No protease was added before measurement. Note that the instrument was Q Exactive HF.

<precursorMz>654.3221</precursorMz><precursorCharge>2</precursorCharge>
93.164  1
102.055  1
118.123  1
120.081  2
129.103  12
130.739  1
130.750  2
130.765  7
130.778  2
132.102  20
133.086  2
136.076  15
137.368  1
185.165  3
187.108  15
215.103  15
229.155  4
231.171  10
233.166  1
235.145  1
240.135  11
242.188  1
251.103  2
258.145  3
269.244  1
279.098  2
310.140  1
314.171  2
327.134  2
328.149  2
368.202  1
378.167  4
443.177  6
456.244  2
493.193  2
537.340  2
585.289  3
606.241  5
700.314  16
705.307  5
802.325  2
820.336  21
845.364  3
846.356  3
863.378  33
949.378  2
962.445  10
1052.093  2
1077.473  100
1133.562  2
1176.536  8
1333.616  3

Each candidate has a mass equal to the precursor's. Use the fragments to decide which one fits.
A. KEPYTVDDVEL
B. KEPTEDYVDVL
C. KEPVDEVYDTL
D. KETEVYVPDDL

B = KEPTEDYVDVL.

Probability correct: 0.99
Fragment assignments:
m/z 132.10: y1
m/z 231.17: y2
m/z 258.15: b2
m/z 456.24: b4
m/z 585.29: b5
m/z 700.31: b6
m/z 863.38: b7
m/z 962.45: b8
m/z 1077.47: b9
m/z 1176.54: b10
m/z 240.14: b2-H2O
m/z 845.36: b7-H2O
m/z 846.36: b7-NH3
m/z 187.11: VD-CO internal
m/z 215.10: VD internal
m/z 251.10: DY-CO internal
m/z 279.10: DY internal
m/z 310.14: EPT-H2O internal
m/z 314.17: VDV internal
m/z 328.15: EPT internal
m/z 378.17: DYV internal
m/z 443.18: PTED internal
m/z 493.19: DYVD internal
m/z 606.24: PTEDY internal
m/z 705.31: PTEDYV internal
m/z 102.06: imm E
m/z 136.08: imm Y